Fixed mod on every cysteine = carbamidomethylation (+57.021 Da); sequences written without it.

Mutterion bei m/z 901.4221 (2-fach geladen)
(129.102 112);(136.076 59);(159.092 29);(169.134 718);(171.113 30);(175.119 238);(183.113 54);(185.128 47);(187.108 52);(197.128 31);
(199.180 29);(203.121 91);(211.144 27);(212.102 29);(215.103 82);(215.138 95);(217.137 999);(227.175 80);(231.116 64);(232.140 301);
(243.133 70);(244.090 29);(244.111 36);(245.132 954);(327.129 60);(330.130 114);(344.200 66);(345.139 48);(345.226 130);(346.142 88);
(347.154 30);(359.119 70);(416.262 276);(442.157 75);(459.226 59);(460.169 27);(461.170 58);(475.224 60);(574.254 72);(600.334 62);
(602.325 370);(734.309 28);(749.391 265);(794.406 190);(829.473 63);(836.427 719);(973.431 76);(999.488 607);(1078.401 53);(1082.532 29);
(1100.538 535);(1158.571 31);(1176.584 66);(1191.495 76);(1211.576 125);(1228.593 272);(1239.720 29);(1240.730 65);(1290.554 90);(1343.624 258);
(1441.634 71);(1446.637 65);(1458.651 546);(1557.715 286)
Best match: LMVDDQTYSFGEALGR (confidence 0.99)
Modifications: none
Cleavages seen: 13 of 15
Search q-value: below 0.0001
From protein: Peptidase M3 (MXAN_1420, Q1DCE6)
Position in protein: 147-162
Stretches of unproven order: L1-M2, G11-E12
Matched peaks: 136.076 Imm-Y, 171.113 int(LG), 175.119 y1+, 185.128 int(AL), 187.108 int(VD-CO), 203.121 int(MV-CO), 215.103 int(VD), 217.137 a2+, 231.116 int(MV), 232.140 y2+, 245.132 b2+, 327.129 int(DQT-H2O), 330.130 int(VDD), 344.200 b3+, 345.139 int(DQT), 345.226 y3+, 346.142 int(MVD), 359.119 int(DDQ), 416.262 y4+, 459.226 b4+, 460.169 int(DDQT), 461.170 int(MVDD), 574.254 b5+, 602.325 y6+, 749.391 y7+, 836.427 y8+, 999.488 y9+, 1082.532 y10-H2O+, 1100.538 y10+, 1211.576 y11-NH3+, 1228.593 y11+, 1343.624 y12+, 1441.634 y13-NH3+, 1458.651 y13+, 1557.715 y14+

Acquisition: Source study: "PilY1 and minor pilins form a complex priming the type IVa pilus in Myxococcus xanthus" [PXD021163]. The material is from Myxococcus xanthus DK 1622. Recorded for this sample: strain: DK1622 derivative. The digestion used trypsin. The instrument used was Q Exactive.